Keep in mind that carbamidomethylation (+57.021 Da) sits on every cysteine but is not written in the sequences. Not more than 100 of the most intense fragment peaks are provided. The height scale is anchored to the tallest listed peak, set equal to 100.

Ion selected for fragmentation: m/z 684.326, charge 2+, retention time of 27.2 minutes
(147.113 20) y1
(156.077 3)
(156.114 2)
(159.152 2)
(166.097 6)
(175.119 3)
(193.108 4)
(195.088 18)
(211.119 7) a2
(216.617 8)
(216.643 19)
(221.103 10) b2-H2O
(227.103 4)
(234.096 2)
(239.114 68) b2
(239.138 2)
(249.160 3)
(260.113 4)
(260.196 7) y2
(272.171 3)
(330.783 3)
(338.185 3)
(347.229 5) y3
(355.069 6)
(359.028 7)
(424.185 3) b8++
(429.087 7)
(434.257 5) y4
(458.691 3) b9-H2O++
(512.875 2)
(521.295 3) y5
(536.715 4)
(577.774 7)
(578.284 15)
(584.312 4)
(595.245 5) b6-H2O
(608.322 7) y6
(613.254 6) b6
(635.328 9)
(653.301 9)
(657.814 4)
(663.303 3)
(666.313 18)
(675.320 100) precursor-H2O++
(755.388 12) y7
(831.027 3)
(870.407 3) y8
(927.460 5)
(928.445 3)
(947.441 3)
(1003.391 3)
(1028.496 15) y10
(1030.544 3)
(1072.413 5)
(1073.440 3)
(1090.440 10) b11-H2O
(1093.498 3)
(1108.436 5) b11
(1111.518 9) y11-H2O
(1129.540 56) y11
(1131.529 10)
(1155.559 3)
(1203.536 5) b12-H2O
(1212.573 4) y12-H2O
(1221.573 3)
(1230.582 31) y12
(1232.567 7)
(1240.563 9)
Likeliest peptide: HTTGTDFSSSSIK
Match confidence: confident, 99%
Formula: C57H90N16O23; Source protein: Deubiquitinating protein VCPIP1 (VCPIP1, E1BCH9); Residues: 1055-1067; Species: Bos taurus; Measured neutral mass: 1366.637 Da

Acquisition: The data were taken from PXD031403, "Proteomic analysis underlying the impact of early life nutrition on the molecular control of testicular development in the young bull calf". The sample material stems from Bos taurus. Recorded for this sample: material: testes parenchyma. Protein cleavage by trypsin. The spectra come from Q Exactive, and fragmentation was by HCD.